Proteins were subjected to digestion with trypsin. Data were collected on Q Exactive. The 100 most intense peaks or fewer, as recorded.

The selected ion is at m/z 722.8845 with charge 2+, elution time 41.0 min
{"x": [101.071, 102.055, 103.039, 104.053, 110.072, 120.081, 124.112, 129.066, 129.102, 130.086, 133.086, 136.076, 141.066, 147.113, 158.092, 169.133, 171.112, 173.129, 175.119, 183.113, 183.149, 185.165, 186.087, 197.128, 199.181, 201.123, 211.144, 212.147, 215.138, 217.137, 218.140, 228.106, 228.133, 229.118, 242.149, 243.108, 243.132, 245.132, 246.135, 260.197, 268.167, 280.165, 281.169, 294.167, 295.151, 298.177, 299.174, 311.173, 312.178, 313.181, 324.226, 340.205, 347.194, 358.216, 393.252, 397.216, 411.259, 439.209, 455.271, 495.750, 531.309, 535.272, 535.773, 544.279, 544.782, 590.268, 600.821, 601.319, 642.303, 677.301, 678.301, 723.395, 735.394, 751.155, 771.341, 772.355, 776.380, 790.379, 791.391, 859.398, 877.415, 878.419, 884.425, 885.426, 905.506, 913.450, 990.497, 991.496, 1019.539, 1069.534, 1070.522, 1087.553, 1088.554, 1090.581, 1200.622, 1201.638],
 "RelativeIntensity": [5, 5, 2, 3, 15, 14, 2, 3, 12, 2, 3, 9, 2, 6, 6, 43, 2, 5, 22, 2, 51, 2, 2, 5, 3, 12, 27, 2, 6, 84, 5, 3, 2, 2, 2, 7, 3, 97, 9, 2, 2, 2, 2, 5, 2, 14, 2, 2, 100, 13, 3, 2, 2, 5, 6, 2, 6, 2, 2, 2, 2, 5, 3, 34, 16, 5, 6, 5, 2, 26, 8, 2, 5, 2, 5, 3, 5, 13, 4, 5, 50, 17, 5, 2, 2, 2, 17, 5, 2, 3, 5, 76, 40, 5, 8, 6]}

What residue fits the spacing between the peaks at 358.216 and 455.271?
They sit 97.055 apart, and that matches proline (P) (residue mass 97.053).

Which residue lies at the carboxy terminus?
Arginine, R.

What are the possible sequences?
#1 LMLPLSLSYDHR [confident, 99%]

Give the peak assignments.
104.053,imm(M)
110.072,imm(H)
136.076,imm(Y)
158.092,y1-NH3
173.129,LS-CO internal
175.119,y1
183.113,LS-H2O internal
183.149,LP-CO internal
201.123,LS internal
211.144,LP internal
212.147,LP internal iso1
217.137,a2
218.140,a2 iso1
245.132,b2
246.135,b2 iso1
280.165,PLS-H2O internal
294.167,y2-H2O
295.151,y2-NH3
298.177,PLS internal
312.178,y2
313.181,y2 iso1
324.226,LPL internal
340.205,b3-H2O
358.216,b3
411.259,LPLS internal
439.209,y7++
455.271,b4
495.750,y8++
535.272,y9-H2O++
535.773,y9-H2O++ iso1
544.279,y9++
544.782,y9++ iso1
590.268,y4
600.821,y10++
601.319,y10++ iso1
677.301,y5
678.301,y5 iso1
790.379,y6
859.398,y7-H2O
877.415,y7
878.419,y7 iso1
990.497,y8
991.496,y8 iso1
1069.534,y9-H2O
1070.522,y9-NH3
1087.553,y9
1088.554,y9 iso1
1200.622,y10

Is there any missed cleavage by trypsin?
There are none.

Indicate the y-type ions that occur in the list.
y1, y2, y4, y5, y6, y7, y8, y9 and y10.

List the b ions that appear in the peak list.
b2, b3 and b4.